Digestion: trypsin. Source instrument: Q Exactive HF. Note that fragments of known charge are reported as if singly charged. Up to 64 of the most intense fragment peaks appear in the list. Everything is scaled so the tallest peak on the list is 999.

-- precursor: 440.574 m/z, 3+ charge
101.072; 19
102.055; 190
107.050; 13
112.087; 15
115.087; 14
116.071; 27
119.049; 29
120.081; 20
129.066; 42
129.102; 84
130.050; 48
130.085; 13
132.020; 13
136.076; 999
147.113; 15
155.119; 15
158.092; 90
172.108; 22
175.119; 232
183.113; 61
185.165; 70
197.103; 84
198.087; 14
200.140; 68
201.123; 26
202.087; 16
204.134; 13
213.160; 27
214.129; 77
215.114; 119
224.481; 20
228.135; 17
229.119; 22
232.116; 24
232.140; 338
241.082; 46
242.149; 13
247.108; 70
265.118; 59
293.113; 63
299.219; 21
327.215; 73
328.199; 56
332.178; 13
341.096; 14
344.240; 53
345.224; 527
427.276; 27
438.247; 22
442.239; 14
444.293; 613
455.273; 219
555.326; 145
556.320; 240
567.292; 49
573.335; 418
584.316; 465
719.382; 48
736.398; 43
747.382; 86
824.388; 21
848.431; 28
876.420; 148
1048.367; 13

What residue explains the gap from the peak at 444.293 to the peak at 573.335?
Between the peaks lies a gap of 129.042, matching glutamate (E), for which the residue mass is 129.043.

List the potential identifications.
GRLQEYEVIGR
Match probability: 0.99

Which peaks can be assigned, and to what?
136.076 imm Y, 444.293 y4+, 345.224 y3+, 584.316 b5+, 573.335 y5+, 232.140 y2+, 556.320 a5+, 175.119 y1+, 455.273 b4+, 102.055 imm E, 876.420 b7+, 555.326 y5-H2O+, 215.114 y2-NH3+, 158.092 y1-NH3+, 747.382 b6+, 197.103 b2-NH3+, 214.129 b2+, 327.215 b3+, 185.165 internal VI-CO, 293.113 internal EY, 265.118 internal EY-CO, 328.199 y3-NH3+, 567.292 b5-NH3+, 719.382 a6+, 736.398 y6+, 848.431 a7+, 213.160 internal VI, 427.276 a4+, 201.123 internal EV-CO, 438.247 b4-NH3+, 229.119 internal EV, 299.219 a3+, 101.072 imm Q, 112.087 imm R-NH3, 242.149 internal LQ

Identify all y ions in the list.
y1, y2, y3, y4, y5 and y6.

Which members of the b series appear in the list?
b2, b3, b4, b5, b6 and b7.

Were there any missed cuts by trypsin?
1, C-terminal to R2.